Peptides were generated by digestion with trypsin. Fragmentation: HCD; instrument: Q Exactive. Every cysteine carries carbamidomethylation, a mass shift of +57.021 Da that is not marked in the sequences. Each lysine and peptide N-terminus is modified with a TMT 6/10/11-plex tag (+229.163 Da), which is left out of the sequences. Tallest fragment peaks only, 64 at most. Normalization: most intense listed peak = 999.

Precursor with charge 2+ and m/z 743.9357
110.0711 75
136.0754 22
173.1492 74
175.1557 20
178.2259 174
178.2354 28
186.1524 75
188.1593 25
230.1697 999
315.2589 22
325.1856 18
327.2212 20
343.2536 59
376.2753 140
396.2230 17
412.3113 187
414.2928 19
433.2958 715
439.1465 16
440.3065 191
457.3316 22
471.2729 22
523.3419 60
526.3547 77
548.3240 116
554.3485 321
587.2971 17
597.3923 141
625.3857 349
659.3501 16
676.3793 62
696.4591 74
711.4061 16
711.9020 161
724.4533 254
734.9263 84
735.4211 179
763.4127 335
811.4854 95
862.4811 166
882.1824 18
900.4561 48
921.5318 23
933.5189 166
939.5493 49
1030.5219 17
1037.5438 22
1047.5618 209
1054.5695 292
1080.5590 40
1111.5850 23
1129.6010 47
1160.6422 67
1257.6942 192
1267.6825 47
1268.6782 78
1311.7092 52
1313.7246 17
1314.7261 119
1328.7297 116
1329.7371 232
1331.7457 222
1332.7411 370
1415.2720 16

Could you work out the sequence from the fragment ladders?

The precursor has m/z 743.9357 and charge 2+, which gives a neutral mass of 1485.857 Da.

With water plus a proton (19.018) as the starting point, the y ladder from the C-terminus reads:
y1 376.2753: +357.2575 = K(+229.16)
y2 433.2958: +57.0205 = G
y3 548.3240: +115.0282 = D
y4 676.3793: +128.0553 = Q
y5 763.4127: +87.0334 = S
y6 862.4811: +99.0684 = V
y7 933.5189: +71.0378 = A
y8 1047.5618: +114.0429 = N
y9 1160.6422: +113.0804 = L/I
From: last y ion; to: whole peptide (MH+); difference: 326.22 = P with the terminal +229.16

b series read N-terminus first; origin at a proton (1.007):
b1 327.2212: +326.2139 = P with the terminal +229.16
b2 440.3065: +113.0853 = L/I
b3 554.3485: +114.0420 = N
b4 625.3857: +71.0372 = A
b5 724.4533: +99.0676 = V
b6 811.4854: +87.0321 = S
b7 939.5493: +128.0639 = Q
b8 1054.5695: +115.0202 = D
b9 1111.5850: +57.0155 = G
(MH+ - H2O) less the final b ion: 357.27 = K(+229.16)

PLNAVSQDGK, calculated mass 1485.856 Da, is the peptide that was matched. The mass differences alone cannot distinguish L from I.

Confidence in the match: confident
Interpreted peaks: y1+ +K = 376.2753 | y2+ +G = 433.2958 | y3+ +D = 548.3240 | y4+ +Q = 676.3793 | y5+ +S = 763.4127 | y6+ +V = 862.4811 | y7+ +A = 933.5189 | y8+ +N = 1047.5618 | y9+ +L = 1160.6422 | b1+ +P = 327.2212 | b2+ +L = 440.3065 | b3+ +N = 554.3485 | b4+ +A = 625.3857 | b5+ +V = 724.4533 | b6+ +S = 811.4854 | b7+ +Q = 939.5493 | b8+ +D = 1054.5695 | b9+ +G = 1111.5850 | y4-NH3+ = 659.3501 | b7-H2O+ = 921.5318 | b8-NH3+ = 1037.5438 | a2+ = 412.3113 | a3+ = 526.3547 | a4+ = 597.3923 | a5+ = 696.4591 | prec-H2O++ = 734.9263 | prec-NH3++ = 735.4211 | whole tag = 230.1697